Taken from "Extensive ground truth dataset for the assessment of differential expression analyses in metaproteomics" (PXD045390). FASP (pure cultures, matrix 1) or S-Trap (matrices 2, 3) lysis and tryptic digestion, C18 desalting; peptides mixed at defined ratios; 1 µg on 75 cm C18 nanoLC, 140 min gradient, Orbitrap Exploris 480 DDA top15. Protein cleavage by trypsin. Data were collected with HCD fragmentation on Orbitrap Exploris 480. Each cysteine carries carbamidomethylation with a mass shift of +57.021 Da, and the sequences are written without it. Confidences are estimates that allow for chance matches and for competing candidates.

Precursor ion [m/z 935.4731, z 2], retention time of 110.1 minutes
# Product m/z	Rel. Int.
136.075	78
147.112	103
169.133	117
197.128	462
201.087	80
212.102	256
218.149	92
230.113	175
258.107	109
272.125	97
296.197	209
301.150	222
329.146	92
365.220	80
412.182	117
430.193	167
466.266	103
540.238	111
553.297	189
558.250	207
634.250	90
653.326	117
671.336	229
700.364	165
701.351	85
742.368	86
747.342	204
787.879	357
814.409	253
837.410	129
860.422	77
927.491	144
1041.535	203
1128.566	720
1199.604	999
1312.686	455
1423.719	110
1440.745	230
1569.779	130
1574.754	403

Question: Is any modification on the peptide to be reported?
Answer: No, there is none to report.

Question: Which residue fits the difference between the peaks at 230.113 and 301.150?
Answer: Gap 71.037: alanine (A), residue mass 71.037.

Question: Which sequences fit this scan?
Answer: ASAAEQLASNLNFSTFAK
Certainty: very strong, 99%

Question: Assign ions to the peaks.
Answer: y11 1199.604 | y10 1128.566 | y12 1312.686 | b3-18 212.102 | y7 814.409 | y13 1440.745 | b7 671.336 | b4 301.150 | b6 558.250 | y9 1041.535 | y5 553.297 | b3 230.113 | b5 430.193 | y6 700.364 | y8 927.491 | y14 1569.779 | b5-18 412.182 | b7-18 653.326 | b6-18 540.238 | y13-17 1423.719 | internal EQ 258.107 | y4 466.266 | y1 147.112 | internal AAE 272.125 | y2 218.149 | internal AEQ 329.146 | b8 742.368 | internal AE 201.087 | y3 365.220